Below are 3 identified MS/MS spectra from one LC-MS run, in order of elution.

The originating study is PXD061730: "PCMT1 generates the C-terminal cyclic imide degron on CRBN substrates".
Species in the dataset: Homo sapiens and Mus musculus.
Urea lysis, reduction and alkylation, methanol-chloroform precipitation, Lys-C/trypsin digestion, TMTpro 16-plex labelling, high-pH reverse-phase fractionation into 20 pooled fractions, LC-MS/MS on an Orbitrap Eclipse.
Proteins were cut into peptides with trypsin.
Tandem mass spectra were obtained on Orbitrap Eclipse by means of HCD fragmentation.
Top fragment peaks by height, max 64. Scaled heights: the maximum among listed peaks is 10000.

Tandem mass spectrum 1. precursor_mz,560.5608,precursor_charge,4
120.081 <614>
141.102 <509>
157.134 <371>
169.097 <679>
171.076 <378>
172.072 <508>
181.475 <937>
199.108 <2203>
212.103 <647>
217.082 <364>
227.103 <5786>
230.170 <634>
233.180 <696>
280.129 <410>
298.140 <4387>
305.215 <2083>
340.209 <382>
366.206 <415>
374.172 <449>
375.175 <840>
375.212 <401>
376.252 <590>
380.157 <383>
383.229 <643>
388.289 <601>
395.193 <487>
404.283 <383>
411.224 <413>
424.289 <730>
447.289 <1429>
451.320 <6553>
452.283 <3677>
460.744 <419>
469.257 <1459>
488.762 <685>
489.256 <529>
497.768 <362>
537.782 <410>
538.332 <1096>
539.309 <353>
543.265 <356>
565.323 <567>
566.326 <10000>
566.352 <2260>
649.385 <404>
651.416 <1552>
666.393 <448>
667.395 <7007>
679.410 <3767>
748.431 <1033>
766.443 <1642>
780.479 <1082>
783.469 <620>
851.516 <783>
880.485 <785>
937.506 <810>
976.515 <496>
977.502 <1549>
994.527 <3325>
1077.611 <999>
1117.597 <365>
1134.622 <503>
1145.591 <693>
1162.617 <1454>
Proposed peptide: (tmtpro)-FNISNGGPAPEAITDK(tmtpro) (0.99)
Formula: C87[13C]14H161N21[15N]4O31
Backbone bonds with an ion: 13 of 15
Order taken from the database: P8-A9, P10-E11
Explained peaks: y1 +K(tmtpro) = 451.320, y2 +D = 566.352, y3 +T = 667.395, y4 +I = 780.479, y5 +A = 851.516, y7 +PE = 1077.611, y7++ = 539.309, b1 +(tmtpro)-F = 452.283, b2 +N = 566.326, b3 +I = 679.410, b4 +S = 766.443, b5 +N = 880.485, b6 +G = 937.506, b7 +G = 994.527, b9 +PA = 1162.617, y3-H2O = 649.385, b4-H2O = 748.431, b7-H2O = 976.515, b7-NH3 = 977.502, b9-NH3 = 1145.591, a1 = 424.289, a2 = 538.332, a3 = 651.416, a9 = 1134.622, internal-PA-CO = 141.102, internal-PA = 169.097, internal-NG = 172.072, internal-PE-CO = 199.108, internal-GGP = 212.103, internal-TD = 217.082, internal-PE = 227.103, internal-APE-H2O = 280.129, internal-APE = 298.140, internal-PAPE = 395.193, internal-PEAI = 411.224, imm F = 120.081, tag ion = 305.215

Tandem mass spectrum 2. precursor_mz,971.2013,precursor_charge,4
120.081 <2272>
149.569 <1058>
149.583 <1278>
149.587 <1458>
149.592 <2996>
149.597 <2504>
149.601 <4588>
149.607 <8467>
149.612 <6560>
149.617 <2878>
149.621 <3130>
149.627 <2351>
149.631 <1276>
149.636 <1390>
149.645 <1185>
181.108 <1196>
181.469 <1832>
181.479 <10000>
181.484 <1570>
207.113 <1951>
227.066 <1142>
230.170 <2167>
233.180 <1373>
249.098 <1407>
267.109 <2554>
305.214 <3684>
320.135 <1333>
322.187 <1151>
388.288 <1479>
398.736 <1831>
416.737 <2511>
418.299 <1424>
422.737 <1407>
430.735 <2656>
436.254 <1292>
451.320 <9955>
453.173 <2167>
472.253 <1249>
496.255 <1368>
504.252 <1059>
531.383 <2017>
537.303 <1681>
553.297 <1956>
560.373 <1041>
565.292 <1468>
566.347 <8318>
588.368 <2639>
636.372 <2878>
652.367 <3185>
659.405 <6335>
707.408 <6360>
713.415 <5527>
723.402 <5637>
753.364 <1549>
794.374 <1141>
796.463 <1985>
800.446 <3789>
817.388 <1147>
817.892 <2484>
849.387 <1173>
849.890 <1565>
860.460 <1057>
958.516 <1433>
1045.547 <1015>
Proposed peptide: (tmtpro)-M(ox)TVAHM(ox)WFDNQIHEADTTEDQSGTSFDK(tmtpro) (0.90)
Formula: C154[13C]14H251N39[15N]4O58S2
Backbone bonds with an ion: 12 of 27
Order taken from the database: M1-T2, W7-Q11, I12-Q21, G23-T24
Explained peaks: y1 +K(tmtpro) = 451.320, y2 +D = 566.347, y3 +F = 713.415, y4 +S = 800.446, y6 +GT = 958.516, y7 +S = 1045.547, b2 +(tmtpro)-M(ox)T = 553.297, b3 +V = 652.367, b4 +A = 723.402, b5 +H = 860.460, b5++ = 430.735, b6++ +M(ox) = 504.252, b11++ = 849.387, b3-CH4SO = 588.368, b4-CH4SO = 659.405, b5-CH4SO = 796.463, internal-HEAD = 453.173, imm F = 120.081, tag ion = 305.214, b11++ isotope = 849.890

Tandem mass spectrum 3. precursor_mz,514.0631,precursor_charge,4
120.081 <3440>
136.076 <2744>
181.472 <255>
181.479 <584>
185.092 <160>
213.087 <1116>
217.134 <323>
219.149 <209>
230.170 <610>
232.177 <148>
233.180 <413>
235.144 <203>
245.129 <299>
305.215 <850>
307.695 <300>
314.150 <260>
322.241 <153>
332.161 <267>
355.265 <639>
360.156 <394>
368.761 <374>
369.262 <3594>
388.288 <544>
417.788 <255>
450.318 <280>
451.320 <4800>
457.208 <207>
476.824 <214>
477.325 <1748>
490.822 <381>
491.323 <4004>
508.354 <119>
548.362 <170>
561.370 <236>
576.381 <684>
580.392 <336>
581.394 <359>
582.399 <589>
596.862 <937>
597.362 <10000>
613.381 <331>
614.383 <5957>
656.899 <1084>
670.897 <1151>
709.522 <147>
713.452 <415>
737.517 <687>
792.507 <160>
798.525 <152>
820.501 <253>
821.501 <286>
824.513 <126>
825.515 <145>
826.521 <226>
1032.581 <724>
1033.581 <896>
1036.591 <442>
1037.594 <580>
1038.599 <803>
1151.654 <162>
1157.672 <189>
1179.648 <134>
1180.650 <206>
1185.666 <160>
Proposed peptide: (tmtpro)-K(tmtpro)PFPDFVYK(tmtpro) (0.99)
Formula: C82[13C]21H156N14[15N]6O22
Backbone bonds with an ion: 7 of 8
Order taken from the database: P4-D5
Explained peaks: y1 +K(tmtpro) = 451.320, y2 +Y = 614.383, y2++ = 307.695, y3 +V = 713.452, b1 +(tmtpro)-K(tmtpro) = 737.517, b1++ = 369.262, b2++ +P = 417.788, b3++ +F = 491.323, b5++ +PD = 597.362, b6++ +F = 670.897, a1 = 709.522, internal-PD-CO = 185.092, internal-PD = 213.087, internal-PF-CO = 217.134, internal-PF = 245.129, internal-FPD = 360.156, internal-PFPD = 457.208, imm F = 120.081, imm Y = 136.076, tag ion = 305.215